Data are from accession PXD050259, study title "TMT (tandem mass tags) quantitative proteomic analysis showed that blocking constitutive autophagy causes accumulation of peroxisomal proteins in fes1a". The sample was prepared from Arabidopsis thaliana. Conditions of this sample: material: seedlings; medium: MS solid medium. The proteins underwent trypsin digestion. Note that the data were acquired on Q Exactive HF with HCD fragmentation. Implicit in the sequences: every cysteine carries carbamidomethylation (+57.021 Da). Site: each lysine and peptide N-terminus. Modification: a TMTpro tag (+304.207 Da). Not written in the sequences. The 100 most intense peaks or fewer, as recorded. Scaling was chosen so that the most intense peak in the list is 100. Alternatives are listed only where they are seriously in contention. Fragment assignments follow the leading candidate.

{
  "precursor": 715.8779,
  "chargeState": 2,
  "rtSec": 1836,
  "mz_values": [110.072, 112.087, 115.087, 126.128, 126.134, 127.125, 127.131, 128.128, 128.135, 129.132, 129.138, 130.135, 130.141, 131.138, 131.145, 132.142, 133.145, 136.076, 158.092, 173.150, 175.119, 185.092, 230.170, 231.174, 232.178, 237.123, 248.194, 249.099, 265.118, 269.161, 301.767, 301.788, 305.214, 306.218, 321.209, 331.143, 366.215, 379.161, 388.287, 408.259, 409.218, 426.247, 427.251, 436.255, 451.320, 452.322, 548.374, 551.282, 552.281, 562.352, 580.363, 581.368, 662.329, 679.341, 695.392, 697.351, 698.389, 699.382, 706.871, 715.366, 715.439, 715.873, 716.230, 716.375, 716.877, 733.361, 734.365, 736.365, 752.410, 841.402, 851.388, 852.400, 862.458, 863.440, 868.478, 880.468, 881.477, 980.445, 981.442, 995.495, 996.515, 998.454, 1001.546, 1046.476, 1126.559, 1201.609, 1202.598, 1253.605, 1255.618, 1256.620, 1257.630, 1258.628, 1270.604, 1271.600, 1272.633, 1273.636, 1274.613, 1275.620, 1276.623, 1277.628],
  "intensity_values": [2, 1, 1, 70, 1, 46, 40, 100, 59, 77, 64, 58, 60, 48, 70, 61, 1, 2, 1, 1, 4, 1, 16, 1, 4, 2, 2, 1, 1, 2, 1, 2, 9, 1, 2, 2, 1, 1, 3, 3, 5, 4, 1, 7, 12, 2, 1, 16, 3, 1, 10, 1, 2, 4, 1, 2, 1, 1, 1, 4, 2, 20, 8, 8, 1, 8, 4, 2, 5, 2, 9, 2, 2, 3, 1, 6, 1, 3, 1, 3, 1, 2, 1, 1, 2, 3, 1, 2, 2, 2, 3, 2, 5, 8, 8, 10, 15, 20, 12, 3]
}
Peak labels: 126.128 reporter | 126.134 reporter | 127.125 reporter | 127.131 reporter | 128.128 reporter | 128.135 reporter | 129.132 reporter | 129.138 reporter | 130.135 reporter | 130.141 reporter | 131.138 reporter | 131.145 reporter | 132.142 reporter | 133.145 reporter | 305.214 intact tag | 306.218 intact tag iso1 | 408.259 a1 | 436.255 b1 | 451.320 y1 | 452.322 y1 iso1 | 551.282 b2 | 552.281 b2 iso1 | 562.352 y2-H2O | 580.363 y2 | 581.368 y2 iso1 | 679.341 b3 | 695.392 y3 | 706.871 precursor-H2O 2+ | 715.873 precursor 2+ | 716.375 precursor 2+ iso1 | 716.877 precursor 2+ iso2 | 736.365 b4 | 752.410 y4 | 851.388 b5 | 862.458 y5-H2O | 863.440 y5-NH3 | 880.468 y5 | 881.477 y5 iso1 | 995.495 y6
Proposed peptides:
- MDQGDEK (high, 99%)
Mods: only the fixed ones; Elemental formula: C47[13C]14H101N11[15N]4O21S; Theoretical neutral mass: 1429.7368 Da; Mass error: +3.1 ppm; Explained intensity: 81%; Cleavages seen: 6 of 6; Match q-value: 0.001; Order not fixed by the main ion series: none